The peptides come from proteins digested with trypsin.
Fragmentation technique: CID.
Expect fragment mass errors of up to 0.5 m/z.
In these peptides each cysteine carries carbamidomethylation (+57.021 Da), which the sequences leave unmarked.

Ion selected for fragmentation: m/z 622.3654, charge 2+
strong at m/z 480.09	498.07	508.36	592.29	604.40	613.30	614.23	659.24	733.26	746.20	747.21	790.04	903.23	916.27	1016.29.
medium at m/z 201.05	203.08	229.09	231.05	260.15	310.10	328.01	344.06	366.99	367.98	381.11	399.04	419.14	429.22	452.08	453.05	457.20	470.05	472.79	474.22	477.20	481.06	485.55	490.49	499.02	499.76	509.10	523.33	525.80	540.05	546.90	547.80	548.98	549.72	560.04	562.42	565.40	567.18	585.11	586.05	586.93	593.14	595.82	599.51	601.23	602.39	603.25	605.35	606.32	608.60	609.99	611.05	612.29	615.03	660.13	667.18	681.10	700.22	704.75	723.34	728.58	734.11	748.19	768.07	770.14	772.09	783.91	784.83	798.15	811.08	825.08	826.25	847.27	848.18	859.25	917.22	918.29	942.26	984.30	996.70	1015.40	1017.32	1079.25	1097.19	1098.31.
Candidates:
  EVVGLSGQTLLK, 0.99
Modifications: none; Calculated mass: 1242.7184 Da; Bonds covered: 7 of 11; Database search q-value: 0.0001; Precursor neutral mass: 1242.716 Da
Fragment matches: a2 at 201.05; y2 at 260.15; b3-H2O at 310.10; b3 at 328.01; b4-H2O at 366.99; y4-NH3 at 457.20; a5 at 470.05; y4 at 474.22; b5-H2O at 480.09; b5 at 498.07; b5 13C at 499.02; y10²⁺ at 508.36; b6-H2O at 567.18; b6 at 585.11; b6 13C at 586.05; parent-H2O²⁺ at 613.30; y6 at 659.24; y6 13C at 660.13; y7 at 746.20; y7 13C at 747.21; b8 at 770.14; y8 at 859.25; y9 at 916.27; y9 13C at 917.22; b10 at 984.30; y10 at 1015.40